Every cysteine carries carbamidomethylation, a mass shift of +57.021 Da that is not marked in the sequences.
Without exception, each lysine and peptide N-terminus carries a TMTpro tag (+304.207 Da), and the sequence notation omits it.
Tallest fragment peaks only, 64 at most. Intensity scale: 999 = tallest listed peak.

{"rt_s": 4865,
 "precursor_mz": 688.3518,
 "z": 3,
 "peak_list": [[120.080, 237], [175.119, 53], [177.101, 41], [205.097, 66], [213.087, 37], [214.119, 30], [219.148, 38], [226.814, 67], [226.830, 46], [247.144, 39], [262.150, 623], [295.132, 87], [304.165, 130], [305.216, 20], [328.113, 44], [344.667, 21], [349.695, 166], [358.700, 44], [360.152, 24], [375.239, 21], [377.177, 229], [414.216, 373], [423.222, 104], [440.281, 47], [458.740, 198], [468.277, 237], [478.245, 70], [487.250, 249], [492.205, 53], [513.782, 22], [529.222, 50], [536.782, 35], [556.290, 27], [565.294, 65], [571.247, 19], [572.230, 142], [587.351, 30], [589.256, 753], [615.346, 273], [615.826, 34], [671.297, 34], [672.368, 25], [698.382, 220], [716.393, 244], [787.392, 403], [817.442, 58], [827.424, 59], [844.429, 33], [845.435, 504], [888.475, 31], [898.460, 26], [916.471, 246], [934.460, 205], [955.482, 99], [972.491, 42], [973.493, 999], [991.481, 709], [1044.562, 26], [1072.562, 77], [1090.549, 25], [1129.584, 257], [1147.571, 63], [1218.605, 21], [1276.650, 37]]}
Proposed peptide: YFTEAGVGFVVPDDSR
Posterior probability: 99%
Mods: only the fixed ones
Molecular formula: C88[13C]7H140N20[15N]2O29
Mass error: +0.2 ppm
Intensity explained: 82%
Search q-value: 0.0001
Neutral mass: 2062.034 Da
Order taken from the database: none
Explained peaks:
m/z 120.08: immonium F
m/z 175.12: y1
m/z 177.10: int(GF-28)
m/z 205.10: int(GF)
m/z 213.09: int(PD)
m/z 214.12: int(GVG)
m/z 219.15: int(FV-28)
m/z 247.14: int(FV)
m/z 262.15: y2
m/z 295.13: y5^2+
m/z 304.17: int(VGF)
m/z 305.22: tag ion
m/z 328.11: int(PDD)
m/z 344.67: y6^2+
m/z 360.15: y3-17
m/z 377.18: y3
m/z 440.28: a1
m/z 468.28: b1
m/z 492.21: y4
m/z 571.25: y5-18
m/z 572.23: y5-17
m/z 587.35: a2
m/z 589.26: y5
m/z 615.35: b2
m/z 671.30: y6-17
m/z 698.38: b3-18
m/z 716.39: b3
m/z 787.39: y7
m/z 817.44: a4
m/z 827.42: b4-18
m/z 845.44: b4
m/z 888.48: a5
m/z 898.46: b5-18
m/z 916.47: b5
m/z 934.46: y8
m/z 955.48: b6-18
m/z 973.49: b6
m/z 991.48: y9
m/z 1044.56: a7
m/z 1072.56: b7
m/z 1090.55: y10
m/z 1129.58: b8
m/z 1147.57: y11
m/z 1218.61: y12
m/z 1276.65: b9

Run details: The digestion used trypsin. Measured on Orbitrap Fusion Lumos.